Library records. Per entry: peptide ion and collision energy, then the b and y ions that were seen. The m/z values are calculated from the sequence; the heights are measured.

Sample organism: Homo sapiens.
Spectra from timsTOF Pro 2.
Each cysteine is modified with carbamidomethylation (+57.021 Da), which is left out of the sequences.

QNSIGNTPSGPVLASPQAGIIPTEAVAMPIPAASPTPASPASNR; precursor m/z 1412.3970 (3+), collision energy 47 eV
[443.2249 100] [b4] [544.2838 58] [y5] [614.2892 97] [b6] [662.3362 69] [y14^2+] [715.3369 64] [b7] [767.4046 80] [y16^2+] [799.4057 16] [y8] [832.9249 94] [y17^2+]
[899.4218 56] [b9] [956.4432 85] [b10] [997.5062 36] [y10] [1084.5382 50] [y11] [1117.0677 17] [y23^2+] [1155.5753 68] [y12] [1265.6484 55] [b13] [1294.1810 74] [y27^2+]
[1323.6652 93] [y14] [1336.6855 24] [b14] [1406.7367 77] [y29^2+] [1436.7493 34] [y15] [1533.8020 79] [y16]

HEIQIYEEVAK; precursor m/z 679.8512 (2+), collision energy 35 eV
[267.1088 77] [b2] [380.1928 66] [b3] [508.2514 87] [b4] [575.3035 61] [y5] [621.3355 87] [b5] [738.3668 85] [y6] [784.3988 96] [b6] [979.5095 42] [y8]
[1042.4840 86] [b8] [1092.5935 56] [y9] [1221.6361 100] [y10]

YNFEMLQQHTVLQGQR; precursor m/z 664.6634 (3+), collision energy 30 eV
[278.1135 69] [b2] [360.1990 33] [y3] [425.1819 47] [b3] [469.7620 39] [y8^2+] [488.2576 63] [y4] [554.2245 50] [b4] [597.8206 78] [y10^2+] [601.3416 55] [y5]
[654.3625 95] [y11^2+] [700.4100 78] [y6] [719.8828 32] [y12^2+] [784.4041 40] [y13^2+] [801.4577 54] [y7] [857.9383 100] [y14^2+] [914.9598 43] [y15^2+] [938.5167 85] [y8]
[1194.6338 32] [y10]

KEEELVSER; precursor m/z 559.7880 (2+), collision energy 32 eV
[304.1616 46] [y2] [391.1936 41] [y3] [490.2620 60] [y4] [516.2300 28] [b4] [603.3461 100] [y5] [629.3141 46] [b5] [728.3825 60] [b6] [732.3887 96] [y6]
[861.4312 74] [y7] [944.4571 25] [b8] [990.4738 89] [y8]

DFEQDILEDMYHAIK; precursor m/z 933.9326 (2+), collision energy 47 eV
[263.1026 64] [b2] [392.1452 50] [b3] [468.2929 65] [y4] [631.3562 51] [y5] [635.2308 49] [b5] [748.3148 33] [b6] [762.3967 57] [y6] [861.3989 94] [b7]
[877.4236 83] [y7] [990.4415 49] [b8] [1006.4662 58] [y8] [1119.5503 100] [y9] [1232.6344 54] [y10] [1347.6613 13] [y11] [1475.7198 13] [y12] [1607.6682 42] [b13]

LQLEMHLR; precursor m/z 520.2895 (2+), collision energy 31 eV
[355.2340 39] [b3] [425.2619 38] [y3] [556.3024 25] [y4] [685.3450 56] [y5] [798.4291 100] [y6] [926.4877 50] [y7]

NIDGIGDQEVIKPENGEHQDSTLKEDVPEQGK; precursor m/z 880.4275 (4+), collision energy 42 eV
[400.1827 71] [b4] [558.2882 100] [y5] [657.3566 76] [y6] [665.8461 86] [y12^2+] [855.9183 55] [y15^2+] [901.4261 43] [y8] [1119.0194 71] [y20^2+] [1289.1432 73] [y23^2+]
[1353.6644 88] [y24^2+] [1679.8235 6] [b16]

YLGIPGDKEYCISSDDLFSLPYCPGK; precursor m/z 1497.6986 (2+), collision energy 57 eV
[334.1761 52] [b3] [461.2177 100] [y4] [716.3614 52] [b7] [721.3338 48] [y6] [834.4178 30] [y7] [844.4564 40] [b8] [1068.5183 16] [y9] [1181.6023 22] [y10]
[1296.6293 6] [y11] [1498.6882 84] [y13]

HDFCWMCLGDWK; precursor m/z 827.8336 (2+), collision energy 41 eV
[253.0931 62] [b2] [333.1921 75] [y2] [400.1616 73] [b3] [505.2405 75] [y4] [560.1922 68] [b4] [618.3246 100] [y5] [746.2715 66] [b5] [778.3552 36] [y6]
[877.3120 75] [b6] [909.3958 91] [y7] [1037.3427 52] [b7] [1095.4750 27] [y8] [1207.4481 28] [b9] [1255.5057 46] [y9] [1402.5741 68] [y10]

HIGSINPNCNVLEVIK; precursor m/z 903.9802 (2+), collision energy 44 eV
[251.1503 100] [b2] [601.3920 48] [y5] [622.3307 45] [b6] [1107.5000 67] [b10] [1299.6726 61] [y11]

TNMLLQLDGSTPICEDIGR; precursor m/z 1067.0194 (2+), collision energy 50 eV
[232.1404 33] [y2] [345.2245 33] [y3] [347.1384 78] [b3] [460.2224 100] [b4] [460.2514 52] [y4] [573.3065 47] [b5] [589.2940 32] [y5] [701.3651 96] [b6]
[749.3246 49] [y6] [814.4492 30] [b7] [862.4088 20] [y7] [929.4761 27] [b8] [959.4615 78] [y8] [986.4976 37] [b9] [1060.5092 37] [y9] [1147.5413 32] [y10]
[1174.5773 17] [b11] [1204.5626 62] [y11] [1319.5896 45] [y12] [1384.7141 18] [b13] [1432.6737 22] [y13] [1544.7448 14] [b14] [1560.7323 8] [y14] [1673.7874 10] [b15]
[1673.8163 17] [y15]

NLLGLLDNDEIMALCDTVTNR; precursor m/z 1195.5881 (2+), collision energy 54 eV
[228.1343 92] [b2] [341.2183 71] [b3] [390.2096 57] [y3] [398.2398 53] [b4] [489.2780 65] [y4] [590.3256 75] [y5] [624.4079 68] [b6] [705.3526 100] [y6]
[739.4349 74] [b7] [853.4778 35] [b8] [865.3832 42] [y7] [978.4673 68] [y8] [1049.5044 51] [y9] [1097.5474 90] [b10] [1180.5449 40] [y10] [1210.6313 48] [b11]